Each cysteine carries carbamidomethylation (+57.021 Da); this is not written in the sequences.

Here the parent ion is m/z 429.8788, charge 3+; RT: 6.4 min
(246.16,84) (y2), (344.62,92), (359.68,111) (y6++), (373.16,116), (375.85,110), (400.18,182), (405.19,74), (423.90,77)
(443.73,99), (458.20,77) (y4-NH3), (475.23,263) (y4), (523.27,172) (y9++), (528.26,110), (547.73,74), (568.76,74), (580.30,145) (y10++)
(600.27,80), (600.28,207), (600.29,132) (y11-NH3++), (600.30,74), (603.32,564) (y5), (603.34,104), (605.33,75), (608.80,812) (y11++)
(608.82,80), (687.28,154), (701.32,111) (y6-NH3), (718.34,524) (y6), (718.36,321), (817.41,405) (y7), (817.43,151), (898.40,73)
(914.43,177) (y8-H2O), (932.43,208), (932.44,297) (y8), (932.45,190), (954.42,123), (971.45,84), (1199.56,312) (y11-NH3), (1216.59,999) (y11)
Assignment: AGNIDVDKNDAR
Probability: 99%
PTMs: none
Chemical formula: C51H86N18O21
Monoisotopic mass: 1286.6215 Da
Error: -5.4 ppm
Cleavages seen: 9 of 11
From protein: Chemoreceptor McpA (mcpA, Q00986)
Protein's organism: Caulobacter vibrioides
Precursor neutral mass: 1286.615 Da
Stretches of unproven order: N9-D10, A11-R12

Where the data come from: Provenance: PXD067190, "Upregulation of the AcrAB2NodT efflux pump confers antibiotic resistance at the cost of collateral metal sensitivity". Origin (species): Caulobacter vibrioides. Sample details: material: whole cells (total protein fraction). Enzyme: trypsin. Instrument used: timsTOF Pro.